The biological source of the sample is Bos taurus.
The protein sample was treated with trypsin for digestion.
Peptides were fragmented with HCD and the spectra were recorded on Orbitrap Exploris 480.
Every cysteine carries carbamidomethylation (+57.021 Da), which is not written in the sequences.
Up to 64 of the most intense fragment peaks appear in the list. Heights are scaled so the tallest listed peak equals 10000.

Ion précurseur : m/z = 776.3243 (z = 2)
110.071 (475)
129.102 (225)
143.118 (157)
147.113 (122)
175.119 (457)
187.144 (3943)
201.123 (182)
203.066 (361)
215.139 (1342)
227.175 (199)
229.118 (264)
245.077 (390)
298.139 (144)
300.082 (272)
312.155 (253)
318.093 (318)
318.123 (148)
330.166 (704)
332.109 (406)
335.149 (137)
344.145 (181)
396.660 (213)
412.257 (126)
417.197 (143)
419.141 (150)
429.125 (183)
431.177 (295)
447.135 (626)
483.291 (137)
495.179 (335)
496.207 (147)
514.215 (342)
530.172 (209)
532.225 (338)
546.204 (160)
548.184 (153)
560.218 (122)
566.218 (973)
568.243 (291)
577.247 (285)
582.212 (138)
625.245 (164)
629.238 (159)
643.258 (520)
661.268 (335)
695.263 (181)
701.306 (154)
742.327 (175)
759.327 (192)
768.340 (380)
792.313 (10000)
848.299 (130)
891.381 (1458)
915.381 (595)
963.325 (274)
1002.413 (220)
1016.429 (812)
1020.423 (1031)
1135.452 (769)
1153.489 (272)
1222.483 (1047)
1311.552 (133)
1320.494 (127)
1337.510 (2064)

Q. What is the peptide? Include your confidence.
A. TLDSDEVPEACCR
Estimated confidence: 99%

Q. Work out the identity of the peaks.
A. 175.12 [y1]; 335.15 [y2]; 495.18 [y3]; 566.22 [y4]; 695.26 [y5]; 792.31 [y6]; 396.66 [y6(2+)]; 891.38 [y7]; 1020.42 [y8]; 1135.45 [y9]; 1222.48 [y10]; 1337.51 [y11]; 215.14 [b2]; 330.17 [b3]; 417.20 [b4]; 532.23 [b5]; 661.27 [b6]; 318.12 [y2-17]; 1002.41 [y8-18]; 1320.49 [y11-17]; 312.16 [b3-18]; 514.22 [b5-18]; 643.26 [b6-18]; 742.33 [b7-18]; 187.14 [a2]; 201.12 [internal LD-28]; 203.07 [internal DS]; 229.12 [internal LD]; 245.08 [internal DE]; 298.14 [internal PEA]; 300.08 [internal DSD-18]; 318.09 [internal DSD]; 332.11 [internal SDE]; 344.15 [internal DEV]; 431.18 [internal LDSD]; 447.14 [internal DSDE]

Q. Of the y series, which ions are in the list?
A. y1, y2, y3, y4, y5, y6, y7, y8, y9, y10 and y11.

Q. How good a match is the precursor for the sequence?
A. The mass error is 0.0 ppm, as the calculated m/z is 776.3243.